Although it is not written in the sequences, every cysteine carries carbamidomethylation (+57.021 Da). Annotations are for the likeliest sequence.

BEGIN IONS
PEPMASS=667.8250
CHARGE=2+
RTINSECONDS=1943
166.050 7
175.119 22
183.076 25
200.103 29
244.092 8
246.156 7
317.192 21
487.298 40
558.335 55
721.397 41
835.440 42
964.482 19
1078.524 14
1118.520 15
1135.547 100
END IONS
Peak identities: y1 at 175.119; b2-17 at 183.076; b2 at 200.103; internal NE at 244.092; y2 at 246.156; y3 at 317.192; y5 at 487.298; y6 at 558.335; y7 at 721.397; y8 at 835.440; y9 at 964.482; y10 at 1078.524; y11-17 at 1118.520; y11 at 1135.547
Peptide call: AQGNENYAGIAAR
Reliability: near certain, 99%
Modifications: none
Intensity explained: 98%
Taxon: Homo sapiens
Neutral mass: 1333.635 Da

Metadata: Organism of origin: Homo sapiens. Conditions of this sample: clinical group: histologically normal; time: adult; material: B cells; extract: basic reversed-phase peptide fractionation; method: basic reversed-phase fractionation, LTQ Orbitrap Elite; fraction: 18. Precursors were fragmented using HCD.